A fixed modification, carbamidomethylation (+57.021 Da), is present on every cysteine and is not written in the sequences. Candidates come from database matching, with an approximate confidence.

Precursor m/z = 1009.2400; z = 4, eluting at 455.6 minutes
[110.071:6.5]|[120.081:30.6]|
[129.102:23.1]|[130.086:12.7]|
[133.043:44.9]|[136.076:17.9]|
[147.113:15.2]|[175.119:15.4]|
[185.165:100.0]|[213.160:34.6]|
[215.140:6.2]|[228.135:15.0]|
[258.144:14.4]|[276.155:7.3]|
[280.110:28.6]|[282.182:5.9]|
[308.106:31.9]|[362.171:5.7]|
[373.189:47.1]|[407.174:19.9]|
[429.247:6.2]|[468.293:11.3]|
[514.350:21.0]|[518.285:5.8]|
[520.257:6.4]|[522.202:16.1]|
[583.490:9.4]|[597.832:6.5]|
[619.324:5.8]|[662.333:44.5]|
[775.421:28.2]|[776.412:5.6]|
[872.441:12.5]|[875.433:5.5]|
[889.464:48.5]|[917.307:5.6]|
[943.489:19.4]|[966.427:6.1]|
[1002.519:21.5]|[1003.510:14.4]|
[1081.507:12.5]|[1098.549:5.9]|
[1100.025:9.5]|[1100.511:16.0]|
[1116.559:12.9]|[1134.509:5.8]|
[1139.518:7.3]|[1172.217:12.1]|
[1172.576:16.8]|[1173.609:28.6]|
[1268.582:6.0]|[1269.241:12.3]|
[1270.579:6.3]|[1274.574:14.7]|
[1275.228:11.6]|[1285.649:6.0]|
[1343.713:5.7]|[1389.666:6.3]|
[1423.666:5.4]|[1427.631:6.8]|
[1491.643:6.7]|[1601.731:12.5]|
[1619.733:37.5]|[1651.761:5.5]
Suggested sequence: VICFVDVSTLNVEDKDYKDAASSSSEGNLNLGSLEEK with an M+1 precursor (0.90)
Modifications: only the fixed ones
Formula: C171H274N44O66S
Calculated mass: 4031.9158 Da
Explained intensity: 67%
Backbone bonds with an ion: 14 of 36
Source protein: A-kinase anchor protein 4 (AKAP4, Q5JQC9)
Protein positions: 41-77
Protein's organism: Homo sapiens
Measured neutral mass: 4032.931 Da (M+1 peak)
Order not fixed by the main ion series: V1-I2, V7-D16, Y17-S24, S25-E26, G27-L29, G32-S33, L34-E35
Assigned peaks:
147.11  y1
276.16  y2
518.29  y4
662.33  y6
775.42  y7
889.46  y8
1173.61  y11
1389.67  y13
1100.03  y21(2+)
1100.51  y31(3+)
213.16  b2
373.19  b3
520.26  b4
619.32  b5
129.10  y1-H2O
130.09  y1-NH3
258.14  y2-H2O
872.44  y8-NH3
1116.56  b10-H2O
1270.58  b23-NH3(2+)
185.17  a2
215.14  int TL
228.14  int LN
280.11  int CF-CO
308.11  int CF
362.17  int FVD
407.17  int CFV
522.20  int CFVD
120.08  F immonium
133.04  C(cam) immonium
136.08  Y immonium

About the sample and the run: The sample derives from Homo sapiens. Conditions of this sample: material: ejaculated spermatozoa. Proteins were digested with trypsin. Fragmentation method: HCD.